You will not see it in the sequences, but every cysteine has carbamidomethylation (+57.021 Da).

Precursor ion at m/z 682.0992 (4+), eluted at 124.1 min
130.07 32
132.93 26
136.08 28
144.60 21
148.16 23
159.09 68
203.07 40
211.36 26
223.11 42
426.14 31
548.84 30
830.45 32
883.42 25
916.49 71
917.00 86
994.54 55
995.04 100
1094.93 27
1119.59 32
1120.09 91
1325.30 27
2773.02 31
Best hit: SDVWSYGVTAWEIFTRARQEVPK
Estimated confidence: low
Observed mass: 2724.368 Da
Interpreted peaks: 136.08 -> imm Y | 159.09 -> imm W | 203.07 -> b_2 | 830.45 -> y_13²⁺ | 916.49 -> y_15²⁺ | 917.00 -> y_15²⁺ isotope | 994.54 -> y_17²⁺ | 995.04 -> y_17²⁺ isotope | 1119.59 -> y_19²⁺

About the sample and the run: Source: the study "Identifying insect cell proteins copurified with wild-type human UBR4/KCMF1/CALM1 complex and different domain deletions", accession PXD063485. The sample was taken from Trichoplusia ni. Experimental condition: strain: High Five cells; material: purified recombinant human UBR4/KCMF1/CALM1 complex with copurified insect proteins; extract: HisTrap affinity and size-exclusion purification. The peptides come from proteins digested with trypsin. Setup: Orbitrap Exploris 480, HCD.